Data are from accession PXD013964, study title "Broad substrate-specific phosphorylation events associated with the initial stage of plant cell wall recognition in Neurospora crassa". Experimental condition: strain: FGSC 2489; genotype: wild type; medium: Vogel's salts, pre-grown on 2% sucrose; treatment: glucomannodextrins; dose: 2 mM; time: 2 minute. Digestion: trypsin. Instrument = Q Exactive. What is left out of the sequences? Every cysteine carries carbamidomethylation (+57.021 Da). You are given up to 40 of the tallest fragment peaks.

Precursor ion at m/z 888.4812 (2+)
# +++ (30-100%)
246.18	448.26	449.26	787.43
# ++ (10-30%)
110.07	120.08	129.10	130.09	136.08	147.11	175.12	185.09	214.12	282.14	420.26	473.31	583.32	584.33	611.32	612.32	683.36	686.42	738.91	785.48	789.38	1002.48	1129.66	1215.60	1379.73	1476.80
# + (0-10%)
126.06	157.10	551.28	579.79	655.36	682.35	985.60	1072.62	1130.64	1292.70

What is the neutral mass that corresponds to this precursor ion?
1774.948 Da, from (m/z − 1.00728) × 2.

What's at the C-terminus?
Lysine (K)

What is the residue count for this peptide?
Its length is 18 residues.

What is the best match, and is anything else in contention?
TTPPSYGSTVVNVGGIVK
Reliability: 0.99
Could also be: none

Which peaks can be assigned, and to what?
129.10 = y1-H2O, 130.09 = y1-NH3, 136.08 = imm. Y, 147.11 = y1, 157.10 = int. VG, 185.09 = b2-H2O, 214.12 = int. VN, 246.18 = y2, 282.14 = b3-H2O, 473.31 = y5, 686.42 = y7, 738.91 = y15++, 785.48 = y8, 787.43 = y16++, 985.60 = y10, 1072.62 = y11, 1129.66 = y12, 1292.70 = y13, 1379.73 = y14, 1476.80 = y15

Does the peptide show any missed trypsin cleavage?
No, none.

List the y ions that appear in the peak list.
y1, y2, y5, y7, y8, y10, y11, y12, y13, y14, y15 and y16.

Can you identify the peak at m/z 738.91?
The peak at m/z 738.91 comes from y15++, that is, the last 15 residues (PSYGSTVVNVGGIVK), charge 2+.